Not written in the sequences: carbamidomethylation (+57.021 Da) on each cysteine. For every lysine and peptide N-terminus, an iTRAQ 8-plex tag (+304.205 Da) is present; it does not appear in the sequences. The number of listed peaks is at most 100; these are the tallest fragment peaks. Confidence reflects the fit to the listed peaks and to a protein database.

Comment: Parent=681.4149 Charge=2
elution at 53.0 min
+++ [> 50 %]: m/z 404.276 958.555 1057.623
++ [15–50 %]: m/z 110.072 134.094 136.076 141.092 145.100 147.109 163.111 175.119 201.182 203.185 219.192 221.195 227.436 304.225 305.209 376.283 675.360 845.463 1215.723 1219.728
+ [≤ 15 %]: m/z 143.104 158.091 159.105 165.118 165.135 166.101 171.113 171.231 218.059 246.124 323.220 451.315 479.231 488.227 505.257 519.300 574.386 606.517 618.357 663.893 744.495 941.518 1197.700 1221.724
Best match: VLGLGLGCLR
Certainty: 99%
Other candidates: -
Modifications: only the fixed ones; Chemical formula: C53[13C]7H108N17[15N]O15S; Matched intensity: 32%; Backbone bonds with an ion: 7 of 9; Precursor neutral mass: 1360.815 Da; Residues the ladder does not order: G7-L9
Fragment assignments:
158.091 y1-NH3
175.119 y1
376.283 a1
404.276 b1
488.227 y4-NH3
505.257 y4
574.386 b3
675.360 y6
744.495 b5
845.463 y8
941.518 y9-NH3
958.555 y9

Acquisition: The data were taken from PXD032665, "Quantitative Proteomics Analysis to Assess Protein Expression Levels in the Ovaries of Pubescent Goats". Derived from Capra hircus. Sample details: strain: Anhui white goat; material: ovary; itraq mix: prepubertal and pubertal ovaries. Enzyme used for proteolysis: trypsin. Spectrometer: Q Exactive HF.